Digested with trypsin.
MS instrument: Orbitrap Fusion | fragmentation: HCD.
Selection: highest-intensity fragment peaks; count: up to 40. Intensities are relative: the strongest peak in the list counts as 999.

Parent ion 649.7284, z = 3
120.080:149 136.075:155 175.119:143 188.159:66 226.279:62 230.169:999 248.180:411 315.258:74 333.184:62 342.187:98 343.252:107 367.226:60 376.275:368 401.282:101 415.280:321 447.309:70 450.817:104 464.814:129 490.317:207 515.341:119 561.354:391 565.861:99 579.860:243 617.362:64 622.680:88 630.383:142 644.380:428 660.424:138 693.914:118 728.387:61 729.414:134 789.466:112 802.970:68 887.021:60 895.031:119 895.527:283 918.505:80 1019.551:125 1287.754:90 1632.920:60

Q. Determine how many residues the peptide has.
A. 11 amino acid residues.

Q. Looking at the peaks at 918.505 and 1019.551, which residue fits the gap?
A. Subtraction gives 101.046, which matches the residue mass of threonine (T) (101.048).

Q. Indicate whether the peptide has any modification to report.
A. Yes, as follows: a TMT 6/10/11-plex tag on the N-terminus, a TMT 6/10/11-plex tag on K2 and a TMT 6/10/11-plex tag on K11.

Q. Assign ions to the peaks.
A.
* 376.275 = y1 +K[TMT6plex]
* 490.317 = y2 +N
* 561.354 = y3 +A
* 660.424 = y4 +V
* 789.466 = y5 +E
* 918.505 = y6 +E
* 1019.551 = y7 +T
* 802.970 = y10²⁺ +K[TMT6plex]EV
* 343.252 = b1 +[TMT6plex]-I
* 415.280 = b3²⁺ +K[TMT6plex]E
* 464.814 = b4²⁺ +V
* 515.341 = b5²⁺ +T
* 579.860 = b6²⁺ +E
* 1287.754 = b7 +E
* 644.380 = b7²⁺
* 693.914 = b8²⁺ +V
* 315.258 = a1
* 230.169 = cleaved tag

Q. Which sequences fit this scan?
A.
1. [TMT6plex]-IK[TMT6plex]EVTEEVANK[TMT6plex]: 99%